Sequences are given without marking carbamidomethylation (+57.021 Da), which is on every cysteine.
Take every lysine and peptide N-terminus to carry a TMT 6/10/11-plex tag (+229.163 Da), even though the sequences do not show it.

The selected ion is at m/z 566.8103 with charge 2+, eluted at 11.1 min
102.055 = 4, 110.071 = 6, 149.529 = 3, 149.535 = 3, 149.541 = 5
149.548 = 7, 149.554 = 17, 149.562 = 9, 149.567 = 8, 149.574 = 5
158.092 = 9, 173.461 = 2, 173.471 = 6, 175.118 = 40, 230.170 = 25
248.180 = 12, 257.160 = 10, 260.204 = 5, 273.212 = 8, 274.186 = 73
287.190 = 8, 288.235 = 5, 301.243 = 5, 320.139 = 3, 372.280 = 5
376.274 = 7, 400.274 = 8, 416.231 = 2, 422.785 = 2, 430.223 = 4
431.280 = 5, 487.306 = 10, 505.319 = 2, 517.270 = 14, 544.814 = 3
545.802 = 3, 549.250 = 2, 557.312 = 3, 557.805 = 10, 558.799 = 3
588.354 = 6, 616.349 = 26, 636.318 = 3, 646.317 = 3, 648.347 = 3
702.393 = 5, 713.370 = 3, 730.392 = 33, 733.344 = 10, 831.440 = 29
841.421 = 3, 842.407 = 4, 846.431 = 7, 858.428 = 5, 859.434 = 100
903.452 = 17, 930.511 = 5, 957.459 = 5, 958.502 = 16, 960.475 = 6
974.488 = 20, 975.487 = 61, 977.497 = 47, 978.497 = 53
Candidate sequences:
1. GLSENEVR, 0.99
Mods: only the fixed ones
Molecular formula: C44[13C]4H82N13[15N]O17
Bond coverage: 7 of 7
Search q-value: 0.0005
Species: Chaetomium thermophilum
Order not shown by the fragments: none
Marked peaks: Imm-E 102.055; y1-NH3 158.092; y1 175.118; whole tag 230.170; y2-NH3 257.160; y2 274.186; b1 287.190; a2 372.280; b2 400.274; b3 487.306; y4 517.270; precursor-H2O²⁺ 557.805; a4 588.354; b4 616.349; y5 646.317; a5 702.393; b5-NH3 713.370; b5 730.392; y6 733.344; a6 831.440; b6-H2O 841.421; b6-NH3 842.407; y7 846.431; b6 859.434; a7 930.511; b7 958.502

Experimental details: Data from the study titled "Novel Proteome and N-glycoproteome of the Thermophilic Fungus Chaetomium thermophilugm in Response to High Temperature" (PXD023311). The sample derives from Thermochaetoides thermophila. The peptides result from digestion with trypsin. For these measurements the instrument was Q Exactive Plus and fragmentation was done by HCD.